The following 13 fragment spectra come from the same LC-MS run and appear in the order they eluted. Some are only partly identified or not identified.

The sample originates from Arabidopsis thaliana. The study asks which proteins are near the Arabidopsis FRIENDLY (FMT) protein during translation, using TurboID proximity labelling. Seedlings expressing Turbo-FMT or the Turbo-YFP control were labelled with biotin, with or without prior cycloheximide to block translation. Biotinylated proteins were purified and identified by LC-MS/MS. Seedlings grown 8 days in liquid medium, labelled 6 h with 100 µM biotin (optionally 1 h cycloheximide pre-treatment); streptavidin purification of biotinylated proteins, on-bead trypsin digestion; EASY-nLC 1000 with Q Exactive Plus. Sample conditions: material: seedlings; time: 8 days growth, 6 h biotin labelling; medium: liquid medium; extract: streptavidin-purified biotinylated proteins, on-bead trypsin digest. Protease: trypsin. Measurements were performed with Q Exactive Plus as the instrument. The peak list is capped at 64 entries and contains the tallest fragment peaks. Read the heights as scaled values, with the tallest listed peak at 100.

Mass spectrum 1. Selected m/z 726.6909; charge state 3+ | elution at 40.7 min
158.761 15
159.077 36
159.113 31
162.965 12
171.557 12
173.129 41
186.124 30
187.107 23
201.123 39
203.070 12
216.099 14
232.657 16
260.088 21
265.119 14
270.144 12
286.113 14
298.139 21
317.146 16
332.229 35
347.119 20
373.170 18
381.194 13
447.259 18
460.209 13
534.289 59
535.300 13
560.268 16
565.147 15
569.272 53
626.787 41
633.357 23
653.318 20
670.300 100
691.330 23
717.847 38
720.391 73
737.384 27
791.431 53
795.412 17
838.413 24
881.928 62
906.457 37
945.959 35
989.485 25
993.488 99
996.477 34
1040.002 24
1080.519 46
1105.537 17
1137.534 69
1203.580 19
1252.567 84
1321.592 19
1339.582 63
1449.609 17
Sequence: VSTGASSN[+0.9840]AAKVDGPSSAEGKEK
Est. probability: 0.85
Explained peaks:
159.113: a2
187.107: b2
270.144: b3-18
737.384: y15(2+)
838.413: y17(2+)
881.928: y18(2+)
945.959: y20(2+)
989.485: y10
996.477: y21(2+)
1040.002: y22(2+)
1203.580: y12

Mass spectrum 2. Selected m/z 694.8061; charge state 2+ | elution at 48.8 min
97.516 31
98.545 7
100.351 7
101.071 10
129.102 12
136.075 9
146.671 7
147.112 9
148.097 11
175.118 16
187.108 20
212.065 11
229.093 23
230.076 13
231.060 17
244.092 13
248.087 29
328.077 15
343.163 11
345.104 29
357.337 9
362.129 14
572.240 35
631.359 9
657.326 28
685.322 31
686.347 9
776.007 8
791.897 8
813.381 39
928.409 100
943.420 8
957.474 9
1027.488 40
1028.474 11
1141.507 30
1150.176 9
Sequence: DRDANIQDVNND
Est. probability: 0.99
Explained peaks:
101.071: Q immonium
229.093: internal NN
230.076: y2-18
231.060: y2-17
244.092: internal QD
248.087: y2
343.163: b6(2+)
345.104: y3-17
362.129: y3
572.240: b5
657.326: a6
685.322: b6
813.381: b7
928.409: b8
1027.488: b9
1141.507: b10

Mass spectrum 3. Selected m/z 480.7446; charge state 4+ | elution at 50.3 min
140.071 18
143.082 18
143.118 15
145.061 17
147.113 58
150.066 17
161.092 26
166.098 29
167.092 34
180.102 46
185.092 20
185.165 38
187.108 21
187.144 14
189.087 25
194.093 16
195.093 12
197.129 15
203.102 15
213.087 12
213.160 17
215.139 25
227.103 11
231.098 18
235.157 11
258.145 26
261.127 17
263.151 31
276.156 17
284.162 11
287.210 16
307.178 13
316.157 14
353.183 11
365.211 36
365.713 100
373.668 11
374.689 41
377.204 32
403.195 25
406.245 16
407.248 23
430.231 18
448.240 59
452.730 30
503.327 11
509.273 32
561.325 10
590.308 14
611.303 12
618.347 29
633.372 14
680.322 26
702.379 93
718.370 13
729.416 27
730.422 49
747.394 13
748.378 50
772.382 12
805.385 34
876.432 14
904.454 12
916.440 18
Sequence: no peptide assigned

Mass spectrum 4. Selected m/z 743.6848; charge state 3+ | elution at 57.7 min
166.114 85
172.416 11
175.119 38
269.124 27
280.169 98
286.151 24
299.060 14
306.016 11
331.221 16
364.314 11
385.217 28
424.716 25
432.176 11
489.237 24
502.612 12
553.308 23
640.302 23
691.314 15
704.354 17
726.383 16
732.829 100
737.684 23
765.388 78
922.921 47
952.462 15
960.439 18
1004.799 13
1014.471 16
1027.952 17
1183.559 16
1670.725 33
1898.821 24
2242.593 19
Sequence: ERVPAPN[+0.9840]GETAEESSDVERR
Est. probability: 0.90
Explained peaks:
166.114: y2(2+)
175.119: y1
269.124: b2-17
280.169: y4(2+)
286.151: b2
331.221: y2
385.217: b3
424.716: y7(2+)
489.237: y8(2+)
553.308: b5
691.314: b13(2+)
732.829: y13(2+)
737.684: prec-18(3+)
765.388: b7
922.921: y17(2+)
960.439: y8-17
1027.952: b19(2+)
1670.725: b16
1898.821: b18

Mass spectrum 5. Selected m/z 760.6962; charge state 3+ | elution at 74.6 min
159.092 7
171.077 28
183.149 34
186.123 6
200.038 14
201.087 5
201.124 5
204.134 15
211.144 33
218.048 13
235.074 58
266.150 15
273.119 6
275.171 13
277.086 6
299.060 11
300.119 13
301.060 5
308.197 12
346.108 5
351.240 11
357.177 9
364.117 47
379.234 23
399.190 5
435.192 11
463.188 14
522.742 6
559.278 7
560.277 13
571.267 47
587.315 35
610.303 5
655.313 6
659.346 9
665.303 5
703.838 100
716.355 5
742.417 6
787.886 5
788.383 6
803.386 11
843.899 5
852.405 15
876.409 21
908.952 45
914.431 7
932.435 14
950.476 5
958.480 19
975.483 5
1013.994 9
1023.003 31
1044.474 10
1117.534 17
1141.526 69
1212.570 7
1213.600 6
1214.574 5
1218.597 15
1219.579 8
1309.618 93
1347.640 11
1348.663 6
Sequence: SM[+15.9949]EVLENLETGKESEPSQAGK via the M+1 peak
Est. probability: 0.99
Explained peaks:
171.077: b2-64
186.123: y2-18
204.134: y2
235.074: b2
275.171: y3
300.119: b3-64
346.108: b3-18
357.177: internal LEN
364.117: b3
399.190: b4-64
435.192: a4
463.188: b4
559.278: y11(2+)
587.315: y6
716.355: y7
787.886: y15(2+)
788.383: y15(2+) isotope
803.386: y8
843.899: y16-17(2+)
852.405: y16(2+)
908.952: y17(2+)
914.431: b8-18
932.435: b8
958.480: y18(2+)
1013.994: y19-18(2+)
1023.003: y19(2+)
1117.534: y11
1218.597: y12
1347.640: b12

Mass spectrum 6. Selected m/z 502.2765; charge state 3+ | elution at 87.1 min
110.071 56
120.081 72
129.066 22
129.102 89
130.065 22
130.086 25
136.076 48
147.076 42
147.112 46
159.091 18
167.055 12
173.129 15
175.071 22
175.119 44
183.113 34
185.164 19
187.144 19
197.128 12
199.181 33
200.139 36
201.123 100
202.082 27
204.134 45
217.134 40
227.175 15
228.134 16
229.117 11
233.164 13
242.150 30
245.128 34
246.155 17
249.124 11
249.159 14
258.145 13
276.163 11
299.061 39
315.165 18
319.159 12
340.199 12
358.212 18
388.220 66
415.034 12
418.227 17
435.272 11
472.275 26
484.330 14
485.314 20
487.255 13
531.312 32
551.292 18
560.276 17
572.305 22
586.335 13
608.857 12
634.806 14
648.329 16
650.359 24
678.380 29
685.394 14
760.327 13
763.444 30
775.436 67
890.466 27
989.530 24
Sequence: SSNLLVDKNWTVK via the M+1 peak
Est. probability: 0.60
Explained peaks:
129.102: y1-18
130.086: y1-17
147.076: a2
147.112: y1
159.091: W immonium
175.071: b2
315.165: y5-18(2+)
388.220: y6(2+)
775.436: y6
890.466: y7
989.530: y8

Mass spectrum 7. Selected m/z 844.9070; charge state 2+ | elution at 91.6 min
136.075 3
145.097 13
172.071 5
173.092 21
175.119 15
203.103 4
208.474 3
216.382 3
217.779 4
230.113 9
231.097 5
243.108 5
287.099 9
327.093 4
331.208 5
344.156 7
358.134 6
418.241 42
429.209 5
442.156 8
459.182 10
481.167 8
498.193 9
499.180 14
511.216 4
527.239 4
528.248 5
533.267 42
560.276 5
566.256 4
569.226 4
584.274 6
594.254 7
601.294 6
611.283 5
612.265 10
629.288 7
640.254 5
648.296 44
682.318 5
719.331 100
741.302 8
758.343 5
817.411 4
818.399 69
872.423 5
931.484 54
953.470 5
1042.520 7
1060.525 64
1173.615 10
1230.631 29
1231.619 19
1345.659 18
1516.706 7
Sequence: TAGNDGLELVAN[+0.9840]DSGVR
Est. probability: 0.99
Taxon: Arabidopsis thaliana
Explained peaks:
145.097: a2
172.071: internal GN
173.092: b2
175.119: y1
230.113: b3
243.108: internal AGN
287.099: internal GND
331.208: y3
344.156: b4
358.134: internal AGND
418.241: y4
442.156: b5-17
459.182: b5
498.193: b6-18
499.180: b6-17
533.267: y5
601.294: a7
611.283: b7-18
612.265: b7-17
629.288: b7
648.296: y6
719.331: y7
741.302: b8-17
818.399: y8
931.484: y9
1042.520: y10-18
1060.525: y10
1173.615: y11
1230.631: y12
1345.659: y13

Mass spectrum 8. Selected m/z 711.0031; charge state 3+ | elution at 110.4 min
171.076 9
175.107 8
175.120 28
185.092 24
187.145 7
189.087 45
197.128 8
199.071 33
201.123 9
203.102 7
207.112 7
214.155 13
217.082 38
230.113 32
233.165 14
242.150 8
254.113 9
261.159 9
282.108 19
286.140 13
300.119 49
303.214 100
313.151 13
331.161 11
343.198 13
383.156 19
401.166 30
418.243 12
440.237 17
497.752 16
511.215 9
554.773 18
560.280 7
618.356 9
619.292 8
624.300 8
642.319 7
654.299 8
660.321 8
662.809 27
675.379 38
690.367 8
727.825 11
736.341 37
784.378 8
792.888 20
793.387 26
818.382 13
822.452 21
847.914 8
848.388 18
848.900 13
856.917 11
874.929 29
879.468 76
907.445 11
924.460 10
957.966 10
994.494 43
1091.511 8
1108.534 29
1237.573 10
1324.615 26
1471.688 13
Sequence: DTTTQLFSENN[+0.9840]GFGSIDKR
Est. probability: 0.99
Explained peaks:
175.107: internal TT-28
175.120: y1
185.092: internal TT-18
189.087: a2
199.071: b2-18
201.123: internal SI
203.102: internal TT
214.155: internal QL-28
217.082: b2
230.113: internal TQ
233.165: internal LF-28
242.150: internal QL
261.159: internal LF
300.119: b3-18
303.214: y2
313.151: internal TTQ-18
331.161: internal TTQ
343.198: internal TQL
401.166: b4-18
418.243: y3
440.237: y8(2+)
497.752: y9(2+)
554.773: y10(2+)
618.356: y5
619.292: y11(2+)
642.319: b6-18
654.299: y12-17(2+)
660.321: b6
662.809: y12(2+)
675.379: y6
727.825: y13-17(2+)
736.341: y13(2+)
784.378: y14-17(2+)
792.888: y14(2+)
793.387: y14(2+) isotope
822.452: y7
847.914: y15-18(2+)
856.917: y15(2+)
879.468: y8
907.445: y16(2+)
957.966: y17(2+)
994.494: y9
1091.511: y10-17
1108.534: y10
1237.573: y11
1324.615: y12
1471.688: y13

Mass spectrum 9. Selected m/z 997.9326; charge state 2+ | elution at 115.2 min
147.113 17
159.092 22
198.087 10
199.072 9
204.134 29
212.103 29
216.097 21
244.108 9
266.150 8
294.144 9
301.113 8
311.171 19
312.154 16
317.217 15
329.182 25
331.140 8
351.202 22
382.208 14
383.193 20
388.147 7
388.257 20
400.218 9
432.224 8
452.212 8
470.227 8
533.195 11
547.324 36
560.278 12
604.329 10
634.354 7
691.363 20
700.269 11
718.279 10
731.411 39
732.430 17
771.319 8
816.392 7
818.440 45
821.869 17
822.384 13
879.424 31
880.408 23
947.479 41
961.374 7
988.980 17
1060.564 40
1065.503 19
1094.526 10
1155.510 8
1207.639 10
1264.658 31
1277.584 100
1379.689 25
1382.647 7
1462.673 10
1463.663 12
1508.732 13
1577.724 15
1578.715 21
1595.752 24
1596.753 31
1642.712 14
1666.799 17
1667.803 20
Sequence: WGSSN[+0.9840]GQPDWGMSSEALGK
Est. probability: 0.98
Explained peaks:
147.113: y1
159.092: W immonium
204.134: y2
244.108: b2
301.113: internal N[+0.9840]GQ
317.217: y3
331.140: b3
388.147: internal SN[+0.9840]GQ
388.257: y4
533.195: b5
604.329: y6
691.363: y7
700.269: b7-18
718.279: b7
879.424: y9
1065.503: y10
1277.584: y12
1462.673: y14

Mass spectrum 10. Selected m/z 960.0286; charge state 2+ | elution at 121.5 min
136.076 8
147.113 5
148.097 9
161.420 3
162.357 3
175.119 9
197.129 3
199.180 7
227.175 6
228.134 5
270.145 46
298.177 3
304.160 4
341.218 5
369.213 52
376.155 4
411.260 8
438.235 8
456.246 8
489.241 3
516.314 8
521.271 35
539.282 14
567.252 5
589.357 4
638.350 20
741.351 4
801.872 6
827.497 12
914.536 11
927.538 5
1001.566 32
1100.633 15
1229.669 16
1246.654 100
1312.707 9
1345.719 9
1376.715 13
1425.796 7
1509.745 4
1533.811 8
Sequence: LLTTLM[+15.9949]EVSSPTIIVER via the M+1 peak
Est. probability: 0.90
Explained peaks:
175.119: y1
199.180: a2
227.175: b2
304.160: y2
376.155: internal M[+15.9949]EV
411.260: b4-18
489.241: internal LM[+15.9949]EV
516.314: y4
827.497: y7
914.536: y8
927.538: prec-64(2+)
1001.566: y9
1100.633: y10
1229.669: y11
1312.707: y12-64
1376.715: y12
1425.796: y13-64

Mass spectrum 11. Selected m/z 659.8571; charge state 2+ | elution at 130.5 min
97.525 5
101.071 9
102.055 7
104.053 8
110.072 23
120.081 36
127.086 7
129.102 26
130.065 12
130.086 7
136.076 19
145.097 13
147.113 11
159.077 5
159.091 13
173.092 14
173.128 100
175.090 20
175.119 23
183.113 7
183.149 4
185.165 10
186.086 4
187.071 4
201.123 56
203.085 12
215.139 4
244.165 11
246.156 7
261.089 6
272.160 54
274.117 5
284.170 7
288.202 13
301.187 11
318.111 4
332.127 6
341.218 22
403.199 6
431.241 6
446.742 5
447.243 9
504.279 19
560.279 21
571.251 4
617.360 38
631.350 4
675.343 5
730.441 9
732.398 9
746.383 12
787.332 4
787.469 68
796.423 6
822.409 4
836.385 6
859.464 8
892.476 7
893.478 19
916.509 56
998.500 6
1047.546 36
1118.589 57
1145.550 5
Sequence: SIAMEGILSELR
Est. probability: 0.99
Explained peaks:
102.055: E immonium
104.053: M immonium
159.077: internal EG-28
173.128: a2
175.090: internal AM-28
175.119: y1
183.113: b2-18
187.071: internal EG
201.123: b2
203.085: internal AM
244.165: a3
261.089: internal ME
272.160: b3
288.202: y2
318.111: internal MEG
332.127: internal AME
403.199: b4
504.279: y4
571.251: b6-18
617.360: y5
730.441: y6
787.469: y7
916.509: y8
1047.546: y9
1118.589: y10

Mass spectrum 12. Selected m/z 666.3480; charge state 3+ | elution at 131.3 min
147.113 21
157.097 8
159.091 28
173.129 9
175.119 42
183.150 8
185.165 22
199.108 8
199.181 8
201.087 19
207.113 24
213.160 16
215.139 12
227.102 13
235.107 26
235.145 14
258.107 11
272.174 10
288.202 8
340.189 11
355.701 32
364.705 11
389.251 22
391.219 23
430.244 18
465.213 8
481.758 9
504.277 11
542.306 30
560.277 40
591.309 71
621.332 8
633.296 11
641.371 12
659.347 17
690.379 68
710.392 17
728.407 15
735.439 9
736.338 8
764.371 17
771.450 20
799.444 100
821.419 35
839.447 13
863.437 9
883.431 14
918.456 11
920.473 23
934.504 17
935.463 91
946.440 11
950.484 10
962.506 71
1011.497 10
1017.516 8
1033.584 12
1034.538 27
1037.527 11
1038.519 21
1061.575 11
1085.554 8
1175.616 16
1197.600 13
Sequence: RIASNVSAYVNMVSDTLR via the M+1 peak
Est. probability: 0.99
Explained peaks:
175.119: y1
207.113: internal AY-28
215.139: internal TL
235.107: internal AY
288.202: y2
355.701: b7-18(2+)
364.705: b7(2+)
389.251: y3
391.219: b8-18(2+)
481.758: b9(2+)
504.277: y4
542.306: b5
591.309: y5
641.371: b6
690.379: y6
710.392: b7-18
728.407: b7
771.450: a8
799.444: b8
821.419: y7
920.473: y17(2+)
935.463: y8
962.506: b9
1017.516: y9-17
1033.584: a10
1034.538: y9
1061.575: b10
1175.616: b11
1197.600: y10

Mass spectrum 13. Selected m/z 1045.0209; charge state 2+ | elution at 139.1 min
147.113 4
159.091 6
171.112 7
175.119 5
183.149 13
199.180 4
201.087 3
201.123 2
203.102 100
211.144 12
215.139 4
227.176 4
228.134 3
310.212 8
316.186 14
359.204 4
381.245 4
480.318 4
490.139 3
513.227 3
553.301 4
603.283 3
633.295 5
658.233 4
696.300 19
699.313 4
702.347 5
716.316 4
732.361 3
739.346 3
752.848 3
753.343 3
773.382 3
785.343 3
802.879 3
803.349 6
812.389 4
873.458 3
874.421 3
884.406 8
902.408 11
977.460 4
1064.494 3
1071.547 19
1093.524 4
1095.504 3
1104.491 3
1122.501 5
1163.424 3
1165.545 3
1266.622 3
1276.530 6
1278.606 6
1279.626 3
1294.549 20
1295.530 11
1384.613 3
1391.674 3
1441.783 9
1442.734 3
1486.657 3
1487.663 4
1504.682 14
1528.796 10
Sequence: LLSDDGDSVGYGDPLVAVLPS
Est. probability: 0.90
Explained peaks:
171.112: internal VA
183.149: internal PL-28
199.180: a2
201.123: internal LS
203.102: y2
211.144: internal PL
227.176: b2
310.212: internal PLV
316.186: y3
480.318: internal PLVAV
716.316: b7
785.343: b8-18
803.349: b8
874.421: a9
884.406: b9-18
902.408: b9
1104.491: b11-18
1122.501: b11
1276.530: b13-18
1294.549: b13
1486.657: b15-18
1487.663: b15-18 isotope
1504.682: b15